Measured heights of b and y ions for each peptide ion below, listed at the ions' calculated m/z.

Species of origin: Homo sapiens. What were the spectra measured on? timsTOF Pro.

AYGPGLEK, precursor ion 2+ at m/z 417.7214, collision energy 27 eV
276.155 38 "y2"
389.239 29 "y3"
446.261 26 "y4"
543.314 39 "y5"
600.335 100 "y6"
763.398 33 "y7"

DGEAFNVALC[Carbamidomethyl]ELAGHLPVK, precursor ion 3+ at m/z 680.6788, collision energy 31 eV
302.098 98 "b3"
343.234 100 "y3"
456.318 68 "y4"
654.361 52 "y12++"
703.895 31 "y13++"
721.436 74 "y7"
760.916 7 "y14++"
804.352 17 "b8"
834.451 62 "y15++"
834.520 33 "y8"
849.401 62 "b16++"
869.969 33 "y16++"
934.490 59 "y17++"
963.562 67 "y9"
1123.593 79 "y10"
1206.510 18 "b11"
1307.714 36 "y12"

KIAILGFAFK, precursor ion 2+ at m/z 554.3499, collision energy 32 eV
294.181 65 "y2"
365.218 80 "y3"
426.307 41 "b4"
512.287 41 "y4"
539.392 40 "b5"
569.308 50 "y5"
596.413 43 "b6"
682.392 80 "y6"
743.481 42 "b7"
795.476 85 "y7"
814.519 17 "b8"
866.513 100 "y8"
961.587 26 "b9"
979.598 44 "y9"

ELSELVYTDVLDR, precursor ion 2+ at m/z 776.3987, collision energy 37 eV
243.134 6 "b2"
290.146 3 "y2"
330.166 14 "b3"
403.230 8 "y3"
459.209 3 "b4"
502.298 12 "y4"
572.293 17 "b5"
617.325 21 "y5"
671.361 12 "b6"
718.373 32 "y6"
834.424 2 "b7"
881.436 100 "y7"
935.472 3 "b8"
980.505 47 "y8"
1050.499 3 "b9"
1093.589 18 "y9"
1149.567 4 "b10"
1222.631 6 "y10"
1309.663 10 "y11"

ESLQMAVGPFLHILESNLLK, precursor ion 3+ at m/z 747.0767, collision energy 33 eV
458.225 48 "b4"
589.265 59 "b5"
660.302 53 "b6"
703.398 29 "y6"
712.419 66 "y12++"
740.930 54 "y13++"
759.371 45 "b7"
790.464 62 "y14++"
816.392 34 "b8"
816.483 13 "y7"
825.983 100 "y15++"
891.503 30 "y16++"
929.567 10 "y8"
955.532 42 "y17++"
1060.513 10 "b10"
1066.625 44 "y9"

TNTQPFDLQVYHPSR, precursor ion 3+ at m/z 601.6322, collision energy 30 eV
317.146 88 "b3"
359.204 54 "y3"
443.730 32 "y7++"
496.263 40 "y4"
500.272 100 "y8++"
631.320 59 "y10++"
659.326 72 "y5"
679.846 73 "y11++"
758.394 33 "y6"
804.352 43 "b7"
851.421 48 "y14++"
886.453 48 "y7"
999.537 54 "y8"
1045.495 27 "b9"
1114.564 42 "y9"
1261.632 7 "y10"
1358.685 17 "y11"

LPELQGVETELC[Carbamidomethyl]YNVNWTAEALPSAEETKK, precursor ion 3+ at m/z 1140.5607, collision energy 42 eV
340.187 63 "b3"
453.271 42 "b4"
501.777 41 "y9++"
505.298 100 "y4"
581.329 47 "b5"
866.462 42 "b8"
889.463 50 "y8"
1002.547 45 "y9"
1162.565 48 "y20++"
1202.626 19 "y11"
1273.663 24 "y12"
1374.711 63 "y13"
1420.176 22 "y25++"
1560.790 27 "y14"
1605.269 30 "y28++"

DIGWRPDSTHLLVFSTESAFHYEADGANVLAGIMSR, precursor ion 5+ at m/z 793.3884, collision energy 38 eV
262.151 67 "y2"
393.191 36 "y3"
464.220 30 "b8++"
472.219 26 "b4"
506.276 42 "y4"
563.297 51 "y5"
583.273 80 "b10++"
634.334 100 "y6"
639.815 35 "b11++"
696.357 47 "b12++"
745.891 99 "b13++"
747.418 81 "y7"
819.425 27 "b14++"
840.400 28 "b7"
846.487 25 "y8"
862.941 91 "b15++"
913.465 44 "b16++"
1021.503 28 "b18++"
1028.480 33 "b9"

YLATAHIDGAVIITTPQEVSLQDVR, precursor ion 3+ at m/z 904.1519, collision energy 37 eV
585.809 100 "y10++"
613.332 88 "b12++"
630.357 37 "y5"
657.336 40 "b6"
669.874 14 "b13++"
717.389 90 "y6"
720.398 56 "b14++"
816.457 53 "y7"
1073.559 31 "y9"
1112.573 40 "b11"
1170.611 50 "y10"
1225.658 35 "b12"
1271.659 45 "y11"
1372.707 41 "y12"
1439.789 28 "b14"

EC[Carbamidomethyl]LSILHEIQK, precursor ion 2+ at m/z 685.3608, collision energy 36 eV
275.171 62 "y2"
290.081 71 "b2"
490.197 64 "b4"
517.298 52 "y4"
654.357 48 "y5"
767.441 100 "y6"
853.424 37 "b7"
880.525 44 "y7"
967.557 50 "y8"
982.466 21 "b8"
1080.641 70 "y9"
1095.550 32 "b9"
1223.609 39 "b10"